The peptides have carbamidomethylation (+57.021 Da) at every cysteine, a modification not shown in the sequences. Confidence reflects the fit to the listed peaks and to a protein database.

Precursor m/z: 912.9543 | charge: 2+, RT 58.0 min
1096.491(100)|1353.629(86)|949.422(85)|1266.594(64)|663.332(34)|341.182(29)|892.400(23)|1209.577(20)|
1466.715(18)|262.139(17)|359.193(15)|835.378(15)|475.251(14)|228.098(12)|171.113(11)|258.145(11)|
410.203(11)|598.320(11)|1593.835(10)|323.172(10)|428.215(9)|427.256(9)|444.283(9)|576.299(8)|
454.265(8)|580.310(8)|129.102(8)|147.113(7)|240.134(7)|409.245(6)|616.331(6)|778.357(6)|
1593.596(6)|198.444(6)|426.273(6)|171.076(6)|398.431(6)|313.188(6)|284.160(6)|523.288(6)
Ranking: {"IGSTLSGLFGGGDSTNVDK": 0.99}
Error: +2.1 ppm | Cleavages seen: 16 of 18 | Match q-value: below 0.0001 | Observed mass: 1823.894 Da
Matched peaks:
1096.491(100) y(11)|1353.629(86) y(14)|949.422(85) y(10)|1266.594(64) y(13)|663.332(34) y(6)|341.182(29) b(4)-H2O|892.400(23) y(9)|1209.577(20) y(12)|
1466.715(18) y(15)|262.139(17) y(2)|359.193(15) b(4)|835.378(15) y(8)|475.251(14) y(4)|228.098(12) unassigned|171.113(11) b(2)|258.145(11) b(3)|
410.203(11) unassigned|598.320(11) b(7)-H2O|1593.835(10) unassigned|323.172(10) unassigned|428.215(9) unassigned|427.256(9) unassigned|444.283(9) unassigned|576.299(8) y(5)|
454.265(8) b(5)-H2O|580.310(8) unassigned|129.102(8) y(1)-H2O|147.113(7) y(1)|240.134(7) b(3)-H2O|409.245(6) unassigned|616.331(6) b(7)|778.357(6) y(7)|
1593.596(6) unassigned|198.444(6) unassigned|426.273(6) unassigned|171.076(6) unassigned|398.431(6) unassigned|313.188(6) unassigned|284.160(6) unassigned|523.288(6) unassigned

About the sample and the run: The material is from Schistosoma mansoni. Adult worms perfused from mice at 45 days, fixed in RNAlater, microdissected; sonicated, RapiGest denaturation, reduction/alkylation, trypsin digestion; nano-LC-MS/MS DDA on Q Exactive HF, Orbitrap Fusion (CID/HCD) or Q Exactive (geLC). The sample: material: esophageal fragment; time: adult, 45 days after mouse infection. The proteins had been digested by trypsin.